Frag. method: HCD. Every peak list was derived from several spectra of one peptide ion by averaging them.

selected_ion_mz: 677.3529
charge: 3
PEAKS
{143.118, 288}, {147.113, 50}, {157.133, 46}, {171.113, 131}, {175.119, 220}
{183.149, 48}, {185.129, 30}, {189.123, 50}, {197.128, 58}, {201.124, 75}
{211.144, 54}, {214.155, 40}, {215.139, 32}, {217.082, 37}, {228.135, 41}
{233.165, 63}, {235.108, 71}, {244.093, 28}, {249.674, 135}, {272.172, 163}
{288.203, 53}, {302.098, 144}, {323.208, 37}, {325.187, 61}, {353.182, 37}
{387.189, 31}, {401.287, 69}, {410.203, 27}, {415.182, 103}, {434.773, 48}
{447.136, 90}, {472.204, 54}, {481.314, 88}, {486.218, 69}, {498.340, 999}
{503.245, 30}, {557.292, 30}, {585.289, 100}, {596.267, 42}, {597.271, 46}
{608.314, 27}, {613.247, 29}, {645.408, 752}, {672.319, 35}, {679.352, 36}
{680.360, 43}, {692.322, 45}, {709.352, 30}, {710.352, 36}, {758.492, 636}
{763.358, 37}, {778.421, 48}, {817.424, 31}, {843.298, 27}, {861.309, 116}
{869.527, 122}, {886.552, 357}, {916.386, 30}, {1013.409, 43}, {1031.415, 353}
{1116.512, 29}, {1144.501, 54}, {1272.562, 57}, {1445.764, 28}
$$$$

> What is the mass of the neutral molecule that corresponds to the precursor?
Computed: 2029.037 Da. Method: (m/z − 1.00728) × 3.

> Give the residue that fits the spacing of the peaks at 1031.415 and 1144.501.
The distance between the peaks is 113.086, which fits the residue mass of leucine or isoleucine (L/I), 113.084.

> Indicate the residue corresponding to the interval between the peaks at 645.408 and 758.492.
Spacing 113.084 -> leucine or isoleucine (L/I), residue mass 113.084.

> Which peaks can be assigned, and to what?
y4+ 498.340; y5+ 645.408; y6+ 758.492; y7+ 886.552; b10+ 1031.415; a2+ 143.118; y1+ 175.119; int N[+0.9840]GE 302.098; y4++ 249.674; b2+ 171.113; y7-NH3+ 869.527; int N[+0.9840]GEL 415.182; b6+ 585.289; int SEDD 447.136; y4-NH3+ 481.314; int LS 201.124; y3+ 401.287; b12+ 1272.562; int PL 211.144; b5+ 472.204; b11+ 1144.501; y2+ 288.203; int PL-CO 183.149; b10-H2O+ 1013.409; y5++ 323.208; int SE 217.082; b7+ 672.319; int GELS 387.189; a6+ 557.292; b9+ 916.386; a11+ 1116.512; y12+ 1445.764

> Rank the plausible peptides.
  AVN[+0.9840]GELSEDDIQLFPLLR, probability 99%

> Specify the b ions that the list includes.
b2, b5, b6, b7, b9, b10, b11 and b12.

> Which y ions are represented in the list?
y1, y2, y3, y4, y5, y6, y7 and y12.

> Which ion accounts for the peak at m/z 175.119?
What appears at m/z 175.119 is y1+, namely the last residue (R), charge 1+.

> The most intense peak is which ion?
The m/z 498.340 peak is y4+, meaning the last 4 residues (PLLR), charge 1+.